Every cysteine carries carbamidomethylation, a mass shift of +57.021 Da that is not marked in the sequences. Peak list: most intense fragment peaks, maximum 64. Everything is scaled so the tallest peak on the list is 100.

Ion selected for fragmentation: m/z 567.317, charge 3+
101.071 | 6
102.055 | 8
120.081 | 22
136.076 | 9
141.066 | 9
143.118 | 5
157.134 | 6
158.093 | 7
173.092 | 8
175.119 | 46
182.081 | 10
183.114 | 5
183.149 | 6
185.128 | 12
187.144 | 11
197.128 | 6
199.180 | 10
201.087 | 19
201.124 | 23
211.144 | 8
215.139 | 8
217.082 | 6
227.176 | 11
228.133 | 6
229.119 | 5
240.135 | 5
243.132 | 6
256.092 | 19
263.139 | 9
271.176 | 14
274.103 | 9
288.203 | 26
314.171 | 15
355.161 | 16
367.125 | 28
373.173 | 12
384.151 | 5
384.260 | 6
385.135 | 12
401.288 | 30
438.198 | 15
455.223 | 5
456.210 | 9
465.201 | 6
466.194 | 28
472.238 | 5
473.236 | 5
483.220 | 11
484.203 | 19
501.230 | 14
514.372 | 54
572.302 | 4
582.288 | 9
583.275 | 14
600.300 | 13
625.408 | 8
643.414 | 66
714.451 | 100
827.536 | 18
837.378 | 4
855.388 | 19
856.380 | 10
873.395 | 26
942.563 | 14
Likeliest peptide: QN[Deamidated]GTVVGTDIAELLLR (almost certain, 99%)
Mods: deamidation on N2 | Bonds covered: 10 of 15 | From protein: Protein transport protein Sec16A (SEC16A, O15027) | Position in protein: 1547-1562 | Protein's organism: Homo sapiens | Stretches of unproven order: Q1-V5, G7-T8
Identified fragments:
101.071 | 6 [a1]
102.055 | 8 [imm E]
120.081 | 22 [none]
136.076 | 9 [none]
141.066 | 9 [none]
143.118 | 5 [none]
157.134 | 6 [internal IA-CO]
158.093 | 7 [y1-NH3]
173.092 | 8 [internal AE-CO]
175.119 | 46 [y1]
182.081 | 10 [none]
183.114 | 5 [internal TV-H2O]
183.149 | 6 [none]
185.128 | 12 [internal IA]
187.144 | 11 [none]
197.128 | 6 [none]
199.180 | 10 [internal LL-CO]
201.087 | 19 [internal AE]
201.124 | 23 [internal TV]
211.144 | 8 [none]
215.139 | 8 [internal EL-CO]
217.082 | 6 [internal TD]
227.176 | 11 [internal LL]
228.133 | 6 [none]
229.119 | 5 [internal DI]
240.135 | 5 [none]
243.132 | 6 [internal EL]
256.092 | 19 [internal N[Deamidated]GT-H2O]
263.139 | 9 [none]
271.176 | 14 [y2-NH3]
274.103 | 9 [internal N[Deamidated]GT]
288.203 | 26 [y2]
314.171 | 15 [internal IAE]
355.161 | 16 [none]
367.125 | 28 [none]
373.173 | 12 [internal N[Deamidated]GTV]
384.151 | 5 [b4-H2O]
384.260 | 6 [y3-NH3]
385.135 | 12 [b4-NH3]
401.288 | 30 [y3]
438.198 | 15 [none]
455.223 | 5 [none]
456.210 | 9 [none]
465.201 | 6 [none]
466.194 | 28 [none]
472.238 | 5 [none]
473.236 | 5 [a5]
483.220 | 11 [b5-H2O]
484.203 | 19 [b5-NH3]
501.230 | 14 [b5]
514.372 | 54 [y4]
572.302 | 4 [a6]
582.288 | 9 [b6-H2O]
583.275 | 14 [b6-NH3]
600.300 | 13 [b6]
625.408 | 8 [y5-H2O]
643.414 | 66 [y5]
714.451 | 100 [y6]
827.536 | 18 [y7]
837.378 | 4 [none]
855.388 | 19 [b9-H2O]
856.380 | 10 [none]
873.395 | 26 [b9]
942.563 | 14 [y8]

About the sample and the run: The sample material stems from Homo sapiens. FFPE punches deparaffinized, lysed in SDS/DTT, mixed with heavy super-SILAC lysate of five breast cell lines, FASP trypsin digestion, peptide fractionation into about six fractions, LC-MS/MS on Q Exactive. Sample conditions: material: breast tumour tissue (FFPE) spiked with super-SILAC mix. Cleaved with trypsin. The technique used to fragment the peptides was HCD.